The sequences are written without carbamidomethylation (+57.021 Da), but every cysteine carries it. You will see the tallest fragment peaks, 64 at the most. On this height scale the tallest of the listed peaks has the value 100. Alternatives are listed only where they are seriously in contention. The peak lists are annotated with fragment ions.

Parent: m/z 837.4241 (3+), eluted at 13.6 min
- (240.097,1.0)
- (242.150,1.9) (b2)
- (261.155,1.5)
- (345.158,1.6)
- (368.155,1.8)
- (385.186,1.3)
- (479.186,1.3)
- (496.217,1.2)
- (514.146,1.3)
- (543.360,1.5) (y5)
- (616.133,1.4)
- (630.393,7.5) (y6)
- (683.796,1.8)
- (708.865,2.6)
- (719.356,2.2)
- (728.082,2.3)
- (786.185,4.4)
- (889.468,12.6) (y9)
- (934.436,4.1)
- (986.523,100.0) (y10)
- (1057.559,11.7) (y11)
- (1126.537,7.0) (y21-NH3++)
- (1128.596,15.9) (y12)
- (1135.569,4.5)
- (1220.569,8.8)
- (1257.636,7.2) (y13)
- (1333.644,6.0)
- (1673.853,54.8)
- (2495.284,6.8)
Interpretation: LQQQQQQQDKEAAPGSDSGVVLR [90%]
Monoisotopic mass: 2509.2521 Da
Mass error: -0.6 ppm
Cleavages seen: 8 of 22
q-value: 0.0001
Taxon: Chlamydomonas reinhardtii
Measured neutral mass: 2509.250 Da
Stretches of unproven order: L1-Q2, Q3-K10, G15-D17, G19-R23

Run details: Sampled organism(s): Chlamydomonas reinhardtii. The sample: material: cells, membrane-enriched pellet; treatment: UV-B; time: 16 h; medium: High Salt Medium. The enzyme used for digestion was trypsin. Tandem mass spectra were obtained on Q Exactive HF.